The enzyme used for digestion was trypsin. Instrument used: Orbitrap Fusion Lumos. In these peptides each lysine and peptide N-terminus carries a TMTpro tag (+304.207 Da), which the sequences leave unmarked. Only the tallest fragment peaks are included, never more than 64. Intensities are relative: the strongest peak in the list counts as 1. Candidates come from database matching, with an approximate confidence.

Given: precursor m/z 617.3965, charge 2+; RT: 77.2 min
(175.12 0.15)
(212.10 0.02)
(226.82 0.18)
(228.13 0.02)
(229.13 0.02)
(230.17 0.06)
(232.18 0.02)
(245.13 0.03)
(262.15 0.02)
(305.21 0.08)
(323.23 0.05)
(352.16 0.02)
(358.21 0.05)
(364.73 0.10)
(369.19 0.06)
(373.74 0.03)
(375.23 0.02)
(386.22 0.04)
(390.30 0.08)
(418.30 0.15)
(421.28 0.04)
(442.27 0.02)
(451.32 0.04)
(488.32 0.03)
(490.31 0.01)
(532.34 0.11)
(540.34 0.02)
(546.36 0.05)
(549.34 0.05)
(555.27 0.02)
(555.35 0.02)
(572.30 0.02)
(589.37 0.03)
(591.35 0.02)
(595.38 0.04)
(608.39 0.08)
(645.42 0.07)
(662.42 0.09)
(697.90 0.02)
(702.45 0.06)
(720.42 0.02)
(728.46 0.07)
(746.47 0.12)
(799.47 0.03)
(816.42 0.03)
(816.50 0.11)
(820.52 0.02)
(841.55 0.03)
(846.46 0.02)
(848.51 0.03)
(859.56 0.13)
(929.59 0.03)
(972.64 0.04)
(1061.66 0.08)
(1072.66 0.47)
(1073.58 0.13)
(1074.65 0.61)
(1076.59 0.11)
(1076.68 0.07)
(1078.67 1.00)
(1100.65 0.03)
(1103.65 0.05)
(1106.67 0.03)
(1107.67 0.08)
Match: LNITLLSR
ID confidence: 0.99
PTMs: only the fixed ones; Chemical formula: C49[13C]7H101N13[15N]2O15; Theoretical neutral mass: 1232.7777 Da; Bond coverage: 7 of 7; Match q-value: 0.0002; Neutral mass: 1232.778 Da; Residues whose order the peaks leave open: none
Assigned peaks: b1 = 418.30 | y1 = 175.12 | b5 = 859.56 | b4 = 746.47 | y7 = 816.50 | b2 = 532.34 | p-H2O(2+) = 608.39 | a1 = 390.30 | intact tag = 305.21 | b3 = 645.42 | b4-H2O = 728.46 | y6 = 702.45 | y3-NH3 = 358.21 | b6 = 972.64 | y5 = 589.37 | b5-H2O = 841.55 | y2-NH3 = 245.13 | y4 = 488.32 | y7-NH3 = 799.47 | y2 = 262.15 | internal-NITL = 442.27 | y3 = 375.23